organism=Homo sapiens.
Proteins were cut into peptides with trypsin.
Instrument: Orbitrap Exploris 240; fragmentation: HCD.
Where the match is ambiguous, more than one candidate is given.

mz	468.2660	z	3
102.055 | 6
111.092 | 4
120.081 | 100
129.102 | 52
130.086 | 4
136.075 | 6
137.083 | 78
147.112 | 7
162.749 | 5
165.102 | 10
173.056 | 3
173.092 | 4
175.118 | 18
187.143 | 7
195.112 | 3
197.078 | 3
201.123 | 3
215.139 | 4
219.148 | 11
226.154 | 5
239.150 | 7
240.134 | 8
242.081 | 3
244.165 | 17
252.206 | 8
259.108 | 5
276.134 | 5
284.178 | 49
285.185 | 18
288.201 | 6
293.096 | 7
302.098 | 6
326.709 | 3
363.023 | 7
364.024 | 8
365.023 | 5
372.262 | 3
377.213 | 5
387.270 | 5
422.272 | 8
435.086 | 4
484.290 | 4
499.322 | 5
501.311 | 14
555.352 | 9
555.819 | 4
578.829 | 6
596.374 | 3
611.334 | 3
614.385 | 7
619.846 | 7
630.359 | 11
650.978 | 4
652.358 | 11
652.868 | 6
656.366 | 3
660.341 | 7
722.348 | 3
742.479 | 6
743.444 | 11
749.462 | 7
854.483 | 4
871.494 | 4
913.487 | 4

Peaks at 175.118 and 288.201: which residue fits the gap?
Gap of 113.083 observed, consistent with residue mass 113.084 for leucine or isoleucine (L/I).

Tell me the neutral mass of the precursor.
(m/z − 1.00728) × 3 = 1401.776 Da.

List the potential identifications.
#1 FQQKQIENVLR (0.99)

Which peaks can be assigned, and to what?
  102.055 immonium E
  120.081 immonium F
  175.118 y1
  259.108 b2-NH3
  276.134 b2
  288.201 y2
  387.270 y3
  484.290 y4-NH3
  501.311 y4
  555.819 y9-NH3 2+
  619.846 y10-NH3 2+
  630.359 y5
  660.341 b5
  743.444 y6
  854.483 y7-NH3
  871.494 y7

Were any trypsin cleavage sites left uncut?
The chain stayed uncut after K4, which makes 1.

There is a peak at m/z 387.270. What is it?
The signal at m/z 387.270 is annotated y3: the last 3 residues (VLR), charge 1+.